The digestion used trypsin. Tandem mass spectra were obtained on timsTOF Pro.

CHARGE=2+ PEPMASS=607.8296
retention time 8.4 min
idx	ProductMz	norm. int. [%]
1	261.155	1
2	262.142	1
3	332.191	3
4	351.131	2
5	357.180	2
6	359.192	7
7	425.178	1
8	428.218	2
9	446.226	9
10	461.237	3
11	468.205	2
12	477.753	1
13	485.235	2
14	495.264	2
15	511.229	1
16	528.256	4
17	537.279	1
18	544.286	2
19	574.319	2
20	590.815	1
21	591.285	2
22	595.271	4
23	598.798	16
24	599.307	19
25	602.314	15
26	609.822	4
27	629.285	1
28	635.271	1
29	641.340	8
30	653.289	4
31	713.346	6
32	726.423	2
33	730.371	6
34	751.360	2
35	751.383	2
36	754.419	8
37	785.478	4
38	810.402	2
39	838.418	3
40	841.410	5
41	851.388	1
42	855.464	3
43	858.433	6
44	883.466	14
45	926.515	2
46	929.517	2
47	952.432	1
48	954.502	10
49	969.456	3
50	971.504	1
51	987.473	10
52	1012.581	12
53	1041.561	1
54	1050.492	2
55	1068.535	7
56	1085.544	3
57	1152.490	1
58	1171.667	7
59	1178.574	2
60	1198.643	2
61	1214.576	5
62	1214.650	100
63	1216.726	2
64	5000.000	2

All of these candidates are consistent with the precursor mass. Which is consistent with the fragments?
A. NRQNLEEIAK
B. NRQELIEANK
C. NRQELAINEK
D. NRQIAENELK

Answer B: NRQELIEANK.

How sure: secure, 99%
Annotation: 1214.65 prec, 599.31 prec-17^2, 883.47 b7, 954.50 b8, 754.42 b6, 641.34 b5, 1068.54 b9, 528.26 b4, 461.24 y4, 332.19 y3, 855.46 a7, 726.42 a6, 574.32 y5, 511.23 b4-17, 477.75 b8^2, 261.16 y2